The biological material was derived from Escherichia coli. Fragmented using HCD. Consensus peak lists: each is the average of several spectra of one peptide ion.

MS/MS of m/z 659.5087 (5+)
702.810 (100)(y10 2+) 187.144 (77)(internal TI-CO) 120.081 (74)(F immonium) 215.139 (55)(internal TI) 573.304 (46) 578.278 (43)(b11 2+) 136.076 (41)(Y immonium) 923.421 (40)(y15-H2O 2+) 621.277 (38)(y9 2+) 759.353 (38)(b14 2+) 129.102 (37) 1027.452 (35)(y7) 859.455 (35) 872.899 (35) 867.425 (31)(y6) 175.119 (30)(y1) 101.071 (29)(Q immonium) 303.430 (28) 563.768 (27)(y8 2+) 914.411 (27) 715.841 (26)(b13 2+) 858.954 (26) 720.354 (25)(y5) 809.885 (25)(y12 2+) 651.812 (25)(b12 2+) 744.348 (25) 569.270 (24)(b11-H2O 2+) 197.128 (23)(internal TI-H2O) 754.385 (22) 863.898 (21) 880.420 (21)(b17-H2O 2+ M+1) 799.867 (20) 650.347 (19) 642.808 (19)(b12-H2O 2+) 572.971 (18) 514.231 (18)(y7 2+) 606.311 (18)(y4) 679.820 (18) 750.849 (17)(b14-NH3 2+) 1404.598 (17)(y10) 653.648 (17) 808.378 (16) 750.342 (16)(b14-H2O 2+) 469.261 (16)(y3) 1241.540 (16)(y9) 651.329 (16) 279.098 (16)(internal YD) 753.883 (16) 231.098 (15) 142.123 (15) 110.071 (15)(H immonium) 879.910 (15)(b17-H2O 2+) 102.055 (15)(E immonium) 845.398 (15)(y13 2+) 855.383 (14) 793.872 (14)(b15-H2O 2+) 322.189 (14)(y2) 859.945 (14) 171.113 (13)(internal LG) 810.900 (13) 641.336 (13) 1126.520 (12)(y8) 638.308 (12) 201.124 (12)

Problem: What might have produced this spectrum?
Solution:
1. KDLELGGHM[+15.9949]ASFQSSATIYDVC[+57.0215]FNHFFR - 0.99

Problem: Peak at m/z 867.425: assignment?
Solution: The peak at m/z 867.425 is y6: the last 6 residues (FNHFFR), charge 1+.

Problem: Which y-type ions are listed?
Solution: y1, y2, y3, y4, y5, y6, y7, y8, y9, y10, y12 and y13.

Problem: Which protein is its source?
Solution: Pyruvate dehydrogenase E1 component (aceE, P0AFG8), residues 100 to 127.

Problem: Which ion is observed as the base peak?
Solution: That's y10 2+ at m/z 702.810, in other words the last 10 residues (YDVCFNHFFR), charge 2+.